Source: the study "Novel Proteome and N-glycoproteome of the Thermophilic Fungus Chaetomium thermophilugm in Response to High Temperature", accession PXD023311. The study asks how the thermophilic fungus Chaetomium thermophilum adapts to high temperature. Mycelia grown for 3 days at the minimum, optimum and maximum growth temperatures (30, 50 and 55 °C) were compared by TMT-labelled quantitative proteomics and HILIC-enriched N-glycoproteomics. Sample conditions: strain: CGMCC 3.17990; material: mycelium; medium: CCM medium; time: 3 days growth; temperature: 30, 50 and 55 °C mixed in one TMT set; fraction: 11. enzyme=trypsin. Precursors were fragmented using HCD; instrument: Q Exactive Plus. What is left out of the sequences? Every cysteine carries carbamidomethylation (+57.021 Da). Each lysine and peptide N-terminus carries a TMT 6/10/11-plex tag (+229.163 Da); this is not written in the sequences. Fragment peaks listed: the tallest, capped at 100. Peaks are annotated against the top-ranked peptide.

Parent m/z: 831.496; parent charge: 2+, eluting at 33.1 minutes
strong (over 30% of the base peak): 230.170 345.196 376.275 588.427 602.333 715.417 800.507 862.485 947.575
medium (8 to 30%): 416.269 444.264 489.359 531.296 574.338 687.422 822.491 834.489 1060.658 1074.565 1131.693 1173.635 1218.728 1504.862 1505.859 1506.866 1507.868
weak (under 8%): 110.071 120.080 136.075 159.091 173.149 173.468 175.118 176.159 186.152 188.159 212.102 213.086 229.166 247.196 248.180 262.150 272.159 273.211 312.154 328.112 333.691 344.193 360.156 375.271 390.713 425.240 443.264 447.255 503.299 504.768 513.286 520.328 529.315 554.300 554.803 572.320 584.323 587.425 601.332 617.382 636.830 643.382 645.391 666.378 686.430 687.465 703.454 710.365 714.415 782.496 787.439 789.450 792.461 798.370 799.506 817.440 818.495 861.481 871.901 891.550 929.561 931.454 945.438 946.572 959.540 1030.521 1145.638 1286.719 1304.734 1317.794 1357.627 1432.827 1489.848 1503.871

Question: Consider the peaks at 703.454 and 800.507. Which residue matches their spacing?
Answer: It works out to 97.053, which fits proline (P) (residue mass 97.053).

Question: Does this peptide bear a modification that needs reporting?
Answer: No, there is none to report.

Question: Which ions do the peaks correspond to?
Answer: 120.080: imm(F) | 213.086: internal-PD | 230.170: whole tag | 272.159: internal-SAL | 312.154: internal-PDV | 345.196: b1+ | 360.156: internal-FPD | 376.275: y1+ | 416.269: a2+ | 425.240: internal-PDVL | 444.264: b2+ | 489.359: y2+ | 503.299: a3+ | 513.286: b3-H2O+ | 531.296: b3+ | 574.338: a4+ | 584.323: b4-H2O+ | 588.427: y3+ | 602.333: b4+ | 686.430: y4-NH3+ | 687.422: a5+ | 703.454: y4+ | 715.417: b5+ | 782.496: y5-H2O+ | 800.507: y5+ | 822.491: p-H2O++ | 834.489: a6+ | 862.485: b6+ | 929.561: y6-H2O+ | 947.575: y6+ | 959.540: b7+ | 1060.658: y7+ | 1074.565: b8+ | 1131.693: y8+ | 1145.638: a9+ | 1173.635: b9+ | 1218.728: y9+ | 1286.719: b10+ | 1317.794: y10+

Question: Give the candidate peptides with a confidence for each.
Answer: DVSALFPDVLK
Confidence in the match: confident
Other candidates: n/a

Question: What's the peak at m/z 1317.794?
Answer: The ion observed at m/z 1317.794 is y10+. It represents the last 10 residues (VSALFPDVLK), charge 1+.

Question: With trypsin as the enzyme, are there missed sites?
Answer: Zero missed sites.